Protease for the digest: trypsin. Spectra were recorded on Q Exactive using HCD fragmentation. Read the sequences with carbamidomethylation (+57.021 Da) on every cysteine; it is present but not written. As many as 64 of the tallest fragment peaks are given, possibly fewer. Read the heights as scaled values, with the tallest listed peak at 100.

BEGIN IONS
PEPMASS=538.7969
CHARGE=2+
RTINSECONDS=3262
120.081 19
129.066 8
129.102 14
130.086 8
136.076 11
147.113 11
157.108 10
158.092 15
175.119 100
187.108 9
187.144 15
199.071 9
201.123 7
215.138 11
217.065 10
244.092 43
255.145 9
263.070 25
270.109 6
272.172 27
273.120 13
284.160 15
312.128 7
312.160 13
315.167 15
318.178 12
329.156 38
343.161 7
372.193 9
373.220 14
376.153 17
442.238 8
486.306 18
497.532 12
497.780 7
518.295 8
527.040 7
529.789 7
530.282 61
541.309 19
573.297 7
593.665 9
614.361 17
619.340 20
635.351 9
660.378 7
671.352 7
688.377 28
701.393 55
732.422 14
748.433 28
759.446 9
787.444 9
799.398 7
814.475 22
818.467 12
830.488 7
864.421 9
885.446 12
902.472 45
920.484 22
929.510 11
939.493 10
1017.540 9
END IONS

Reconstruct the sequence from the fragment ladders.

With m/z 538.7969 and charge 2+, the precursor has a neutral mass of 1075.579 Da.

y ladder, read from the C-terminal end, beginning with water plus a proton (19.018):
y1 175.119: +156.101 = R
y? 635.351: +460.232 = a gap, not read here
y? 748.433: +113.082 = L/I
y? 920.484: +172.051 = a gap, perhaps D + G
Step from the last y ion to MH+: 156.10 = R

b ladder, read from the N-terminal end, beginning with a proton (1.007):
b? 329.156: +328.149 = a gap, not read here
b? 442.238: +113.082 = L/I
b? 541.309: +99.071 = V
b? 688.377: +147.068 = F
b? 787.444: +99.067 = V
b? 902.472: +115.028 = D
The gap from the last b ion to the whole peptide (MH+, less water) is 156.10, which corresponds to R

Reading, N- to C-terminus: R[172.051 Da]LVFVDR (unresolved stretches are given as masses). L is written for L/I.

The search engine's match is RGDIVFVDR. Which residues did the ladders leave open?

- GD: calculated 172.048, observed 172.051
Total: 1075.577 Da calculated, 1075.579 Da from the precursor.

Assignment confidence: almost certain, 99%
Peaks accounted for: {"175.119": "y1", "530.282": "p-NH3++", "902.472": "b8", "329.156": "b3", "688.377": "b6", "748.433": "y6", "920.484": "y8", "120.081": "immonium F", "541.309": "b5", "158.092": "y1-NH3", "273.120": "y2-NH3", "318.178": "y5++", "885.446": "b8-NH3", "157.108": "y1-H2O", "759.446": "a7", "787.444": "b7", "635.351": "y5", "442.238": "b4", "312.128": "b3-NH3", "660.378": "a6", "671.352": "b6-NH3", "529.789": "p-H2O++"}